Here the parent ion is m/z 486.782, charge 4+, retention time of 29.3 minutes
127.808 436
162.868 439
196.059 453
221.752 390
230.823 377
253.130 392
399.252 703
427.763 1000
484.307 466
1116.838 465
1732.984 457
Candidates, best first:
1. EAHAAGVDLILGPGLNIKR | weak, 60%
Precursor neutral mass: 1943.099 Da
Annotated peaks:
y7²⁺	399.25
y8²⁺	427.76
y9²⁺	484.31

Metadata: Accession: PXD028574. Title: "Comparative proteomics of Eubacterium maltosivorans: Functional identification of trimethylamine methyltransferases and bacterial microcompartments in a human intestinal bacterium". The sample comes from Eubacterium maltosivorans. The protein sample was treated with trypsin for digestion. The instrument was Orbitrap Exploris 480, and the fragmentation method was HCD.